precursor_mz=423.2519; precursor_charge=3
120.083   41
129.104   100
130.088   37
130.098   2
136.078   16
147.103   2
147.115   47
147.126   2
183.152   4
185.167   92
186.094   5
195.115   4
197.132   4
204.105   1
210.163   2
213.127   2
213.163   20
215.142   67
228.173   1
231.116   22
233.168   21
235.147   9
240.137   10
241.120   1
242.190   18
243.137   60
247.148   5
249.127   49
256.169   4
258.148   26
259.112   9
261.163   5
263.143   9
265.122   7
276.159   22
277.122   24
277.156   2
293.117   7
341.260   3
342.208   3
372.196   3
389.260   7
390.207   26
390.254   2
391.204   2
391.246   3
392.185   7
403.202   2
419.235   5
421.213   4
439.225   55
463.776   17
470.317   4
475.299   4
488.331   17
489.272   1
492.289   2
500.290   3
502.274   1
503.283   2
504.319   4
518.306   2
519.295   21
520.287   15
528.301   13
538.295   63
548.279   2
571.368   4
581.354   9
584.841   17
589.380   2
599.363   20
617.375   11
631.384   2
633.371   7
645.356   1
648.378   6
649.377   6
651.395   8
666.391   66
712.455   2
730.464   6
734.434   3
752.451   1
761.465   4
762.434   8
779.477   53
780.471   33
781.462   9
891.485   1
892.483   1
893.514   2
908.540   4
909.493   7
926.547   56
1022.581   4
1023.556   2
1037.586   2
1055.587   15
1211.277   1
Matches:
1. VLEFLKVYEK, probability 99%
PTMs: none; Elemental formula: C62H98N12O16; Calculated mass: 1266.7224 Da; Share of listed intensity explained: 83%; Protein: Fructose-1,6-bisphosphatase 1 (FBP1, P09467); Precursor neutral mass: 1266.734 Da
Annotated peaks: 120.083 (F immonium), 129.104 (y1-H2O), 130.088 (y1-NH3), 136.078 (Y immonium), 147.115 (y1), 185.167 (a2), 213.163 (b2), 215.142 (int LE-CO), 228.173 (int KV), 233.168 (int FL-CO), 235.147 (int VY-CO), 242.190 (int LK), 243.137 (int LE), 249.127 (int EF-CO), 258.148 (y2-H2O), 259.112 (int EF-H2O), 261.163 (int FL), 263.143 (int VY), 265.122 (int YE-CO), 276.159 (y2), 277.122 (int EF), 293.117 (int YE), 341.260 (int LKV), 342.208 (b3), 372.196 (int LEF-H2O), 389.260 (int FLK), 390.207 (int LEF), 392.185 (int VYE), 421.213 (y3-H2O), 439.225 (y3), 463.776 (y7^2), 488.331 (int FLKV), 489.272 (b4), 518.306 (int EFLK), 519.295 (y8-H2O^2), 520.287 (y4-H2O), 528.301 (y8^2), 538.295 (y4), 584.841 (y9^2), 648.378 (y5-H2O), 666.391 (y5), 712.455 (b6-H2O), 730.464 (b6), 761.465 (y6-H2O), 779.477 (y6), 908.540 (y7-H2O), 926.547 (y7), 1037.586 (y8-H2O), 1055.587 (y8)

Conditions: This sample is of Homo sapiens origin. Dissociation method: HCD.